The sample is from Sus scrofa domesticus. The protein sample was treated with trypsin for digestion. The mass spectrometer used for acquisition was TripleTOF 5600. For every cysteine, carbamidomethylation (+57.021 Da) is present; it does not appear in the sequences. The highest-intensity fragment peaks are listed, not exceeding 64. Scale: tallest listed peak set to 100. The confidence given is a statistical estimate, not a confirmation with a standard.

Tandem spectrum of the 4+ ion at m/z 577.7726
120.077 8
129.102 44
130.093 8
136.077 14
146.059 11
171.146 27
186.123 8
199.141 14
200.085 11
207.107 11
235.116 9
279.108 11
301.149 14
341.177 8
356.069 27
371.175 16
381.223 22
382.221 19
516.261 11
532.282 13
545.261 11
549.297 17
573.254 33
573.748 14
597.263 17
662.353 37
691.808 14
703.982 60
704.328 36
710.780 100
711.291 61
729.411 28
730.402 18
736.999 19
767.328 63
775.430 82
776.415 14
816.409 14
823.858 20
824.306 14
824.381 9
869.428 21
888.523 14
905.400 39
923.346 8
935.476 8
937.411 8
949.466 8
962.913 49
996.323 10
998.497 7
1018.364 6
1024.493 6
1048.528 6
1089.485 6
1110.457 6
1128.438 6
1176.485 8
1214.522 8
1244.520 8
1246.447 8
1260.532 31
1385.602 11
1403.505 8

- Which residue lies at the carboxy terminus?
  R, arginine.

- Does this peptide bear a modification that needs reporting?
  No, none to report.

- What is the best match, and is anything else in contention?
  VVGKDYLLCDYNRDGDSYR (confidence 0.99)

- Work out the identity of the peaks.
  136.077 imm Y, 171.146 a_2, 186.123 internal GK, 199.141 b_2, 301.149 internal GKD, 516.261 b_9-17(2+), 573.254 y_9(2+), 597.263 y_5, 662.353 b_6, 703.982 y_17(3+), 710.780 y_11(2+), 736.999 y_18(3+), 767.328 y_12(2+), 775.430 b_7, 823.858 y_13(2+), 888.523 b_8, 905.400 y_14(2+), 962.913 y_15(2+), 1260.532 y_10

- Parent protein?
  F-actin-capping protein subunit beta (CAPZB, A0PFK7), residues 54 to 72; number of other genes with the same peptide: 3.